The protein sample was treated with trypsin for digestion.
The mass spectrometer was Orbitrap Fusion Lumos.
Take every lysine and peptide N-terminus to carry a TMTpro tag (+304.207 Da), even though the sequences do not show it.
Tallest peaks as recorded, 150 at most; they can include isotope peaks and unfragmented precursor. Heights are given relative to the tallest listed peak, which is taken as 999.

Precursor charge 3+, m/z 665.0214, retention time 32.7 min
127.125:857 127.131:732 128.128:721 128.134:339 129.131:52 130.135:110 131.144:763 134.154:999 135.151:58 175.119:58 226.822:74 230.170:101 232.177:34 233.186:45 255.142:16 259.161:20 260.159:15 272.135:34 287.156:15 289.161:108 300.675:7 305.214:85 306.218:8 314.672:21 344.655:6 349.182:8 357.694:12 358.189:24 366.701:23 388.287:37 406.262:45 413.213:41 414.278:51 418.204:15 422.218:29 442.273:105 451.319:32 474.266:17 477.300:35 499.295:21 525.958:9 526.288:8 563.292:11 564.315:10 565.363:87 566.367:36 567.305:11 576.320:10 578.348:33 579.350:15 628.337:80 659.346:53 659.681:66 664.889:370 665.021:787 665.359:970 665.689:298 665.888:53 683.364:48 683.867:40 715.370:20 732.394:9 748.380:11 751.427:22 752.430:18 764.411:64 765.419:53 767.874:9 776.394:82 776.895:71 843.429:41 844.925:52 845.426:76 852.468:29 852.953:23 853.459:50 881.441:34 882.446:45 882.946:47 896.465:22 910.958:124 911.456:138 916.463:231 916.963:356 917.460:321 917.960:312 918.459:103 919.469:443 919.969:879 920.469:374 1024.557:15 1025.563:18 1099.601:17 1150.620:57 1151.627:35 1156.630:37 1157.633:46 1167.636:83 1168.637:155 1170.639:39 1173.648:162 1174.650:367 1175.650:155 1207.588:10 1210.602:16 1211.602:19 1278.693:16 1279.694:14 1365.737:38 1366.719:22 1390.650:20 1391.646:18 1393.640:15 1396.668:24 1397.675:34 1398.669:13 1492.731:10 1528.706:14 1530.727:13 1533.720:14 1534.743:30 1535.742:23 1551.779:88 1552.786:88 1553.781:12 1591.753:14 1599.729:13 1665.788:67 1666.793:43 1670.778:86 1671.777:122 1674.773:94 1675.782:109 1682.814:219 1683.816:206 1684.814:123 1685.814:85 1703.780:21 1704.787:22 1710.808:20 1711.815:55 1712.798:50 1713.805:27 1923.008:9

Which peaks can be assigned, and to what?
175.119 = y1+ | 289.161 = y2+ | 418.204 = y3+ | 1150.620 = y6+ | 1278.693 = y7+ | 683.364 = y8++ | 1551.779 = y10+ | 776.394 = y10++ | 442.273 = b1+ | 499.295 = b2+ | 628.337 = b3+ | 314.672 = b3++ | 715.370 = b4+ | 358.189 = b4++ | 843.429 = b5+ | 422.218 = b5++ | 852.953 = b9++ | 272.135 = y2-NH3+ | 474.266 = y5-NH3++ | 567.305 = y6-NH3++ | 349.182 = b4-H2O++ | 413.213 = b5-H2O++ | 414.278 = a1+ | 659.346 = precursor-NH3+++ | 665.021 = precursor+++ | 305.214 = tag ion | 127.125 = reporter ion | 127.131 = reporter ion | 128.128 = reporter ion | 128.134 = reporter ion | 129.131 = reporter ion | 130.135 = reporter ion | 131.144 = reporter ion | 134.154 = reporter ion | 135.151 = reporter ion | 306.218 = tag ion isotope | 659.681 = precursor-NH3+++ isotope | 665.359 = precursor+++ isotope | 665.689 = precursor+++ 2nd isotope | 683.867 = y8++ isotope | 776.895 = y10++ isotope | 1151.627 = y6+ isotope | 1279.694 = y7+ isotope | 1552.786 = y10+ isotope | 1553.781 = y10+ 2nd isotope

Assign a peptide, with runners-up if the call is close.
HGESQWNKENR
Certainty: 99%

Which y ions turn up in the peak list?
y1, y2, y3, y6, y7, y8 and y10.

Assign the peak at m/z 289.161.
m/z 289.161 = y2+; the last 2 residues (NR), charge 1+.

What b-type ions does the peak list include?
b1, b2, b3, b4, b5 and b9.